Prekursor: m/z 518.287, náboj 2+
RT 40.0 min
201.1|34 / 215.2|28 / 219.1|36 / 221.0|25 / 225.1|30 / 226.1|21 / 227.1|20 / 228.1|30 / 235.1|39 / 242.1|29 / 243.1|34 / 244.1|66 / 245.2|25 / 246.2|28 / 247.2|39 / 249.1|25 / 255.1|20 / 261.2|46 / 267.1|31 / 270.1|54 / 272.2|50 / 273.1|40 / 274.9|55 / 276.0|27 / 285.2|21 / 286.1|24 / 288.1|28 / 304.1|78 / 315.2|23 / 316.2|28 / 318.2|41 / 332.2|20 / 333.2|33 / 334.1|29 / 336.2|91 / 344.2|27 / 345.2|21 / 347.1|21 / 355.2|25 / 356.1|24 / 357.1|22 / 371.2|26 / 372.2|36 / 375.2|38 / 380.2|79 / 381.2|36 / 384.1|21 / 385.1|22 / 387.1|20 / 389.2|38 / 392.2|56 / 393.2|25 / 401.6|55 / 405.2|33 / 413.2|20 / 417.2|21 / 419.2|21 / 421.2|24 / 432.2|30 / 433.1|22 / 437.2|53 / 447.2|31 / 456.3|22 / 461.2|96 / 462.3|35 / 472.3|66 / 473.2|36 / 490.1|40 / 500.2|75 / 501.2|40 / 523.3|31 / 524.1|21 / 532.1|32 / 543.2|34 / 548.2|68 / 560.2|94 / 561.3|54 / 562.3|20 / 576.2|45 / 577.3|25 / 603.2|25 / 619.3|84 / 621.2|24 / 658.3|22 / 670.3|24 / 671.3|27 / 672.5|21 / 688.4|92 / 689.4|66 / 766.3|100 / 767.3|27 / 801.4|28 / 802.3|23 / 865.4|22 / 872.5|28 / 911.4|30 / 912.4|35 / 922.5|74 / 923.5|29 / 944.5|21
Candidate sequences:
1) IGVFAGVMNK, probability 99%
PTMs: none
Share of listed intensity explained: 17%
Bonds covered: 7 of 9
Protein match: Polyketide synthase PksM (pksM, P40872)
Precursor neutral mass: 1034.559 Da
Order taken from the database: G6-V7, N9-K10
Labelled peaks: 766.3 (y7+), 619.3 (y6+), 922.5 (y9+), 548.2 (y5+), 392.2 (y3+), 270.1 (b3+), 261.2 (y2+), 243.1 (y2-H2O+), 923.5 (y9+ 13C), 242.1 (a3+), 767.3 (y7+ 13C), 865.4 (y8+), 417.2 (b4+)

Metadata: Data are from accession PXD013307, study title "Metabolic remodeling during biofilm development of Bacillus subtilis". Derived from Bacillus subtilis subsp. subtilis NCIB 3610 = ATCC 6051 = DSM 10. The sample: strain: NCIB 3610; material: pellicle biofilm cells; time: 28 h. Enzyme used for proteolysis: trypsin. Note that fragmentation was by HCD. Fragment masses are of low resolution, good to about 0.5 m/z.